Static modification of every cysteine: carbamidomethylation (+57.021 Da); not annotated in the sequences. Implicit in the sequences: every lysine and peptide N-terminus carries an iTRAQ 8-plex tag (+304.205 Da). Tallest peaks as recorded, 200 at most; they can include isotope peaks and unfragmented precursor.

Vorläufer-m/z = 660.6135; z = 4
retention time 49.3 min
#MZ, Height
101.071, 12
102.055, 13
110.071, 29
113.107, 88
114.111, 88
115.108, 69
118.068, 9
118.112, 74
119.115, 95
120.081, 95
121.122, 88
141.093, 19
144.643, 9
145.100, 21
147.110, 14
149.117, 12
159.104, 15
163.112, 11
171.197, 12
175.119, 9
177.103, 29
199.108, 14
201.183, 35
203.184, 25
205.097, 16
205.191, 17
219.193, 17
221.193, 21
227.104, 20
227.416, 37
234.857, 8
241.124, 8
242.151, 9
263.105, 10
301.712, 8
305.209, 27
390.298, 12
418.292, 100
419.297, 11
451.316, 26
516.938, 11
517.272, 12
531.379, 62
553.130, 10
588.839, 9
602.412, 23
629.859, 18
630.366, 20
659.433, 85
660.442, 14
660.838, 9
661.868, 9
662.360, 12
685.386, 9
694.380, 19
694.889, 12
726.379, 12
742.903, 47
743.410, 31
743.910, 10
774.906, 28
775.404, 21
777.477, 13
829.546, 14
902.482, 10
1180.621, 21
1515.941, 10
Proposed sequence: ILAGLGFDPEM(+15.99)QNRPTQK
Confidence: 90%
Modified residues: oxidation on M11; Calculated mass: 2638.4362 Da; Mass error: -4.3 ppm; Explained intensity: 57%; Cleavages seen: 8 of 17; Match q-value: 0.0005; Order not fixed by the main ion series: G4-G6, F7-D8, E10-R14, P15-Q17
Peak identities: Q immonium = 101.071, E immonium = 102.055, reporter ion = 113.107, reporter ion = 114.111, reporter ion = 115.108, reporter ion = 118.112, reporter ion = 119.115, reporter ion = 121.122, internal-LAG = 242.151, cleaved tag = 305.209, a1 = 390.298, b1 = 418.292, b1 M+1 = 419.297, y1 = 451.316, y10 3+ = 516.938, y10 3+ M+1 = 517.272, b2 = 531.379, b3 = 602.412, y9-CH4SO 2+ = 694.380, y9 2+ = 726.379, y10-CH4SO 2+ = 742.903, y10-CH4SO 2+ M+1 = 743.410, y10-CH4SO 2+ M+2 = 743.910, y10 2+ = 774.906, y10 2+ M+1 = 775.404, y4 = 777.477, b6 = 829.546

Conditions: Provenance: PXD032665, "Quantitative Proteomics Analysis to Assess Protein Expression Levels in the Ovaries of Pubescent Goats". The sample was prepared from Capra hircus. Experimental condition: strain: Anhui white goat; material: ovary; itraq mix: prepubertal and pubertal ovaries. Protein cleavage by trypsin. Measurements were performed with Q Exactive HF as the instrument.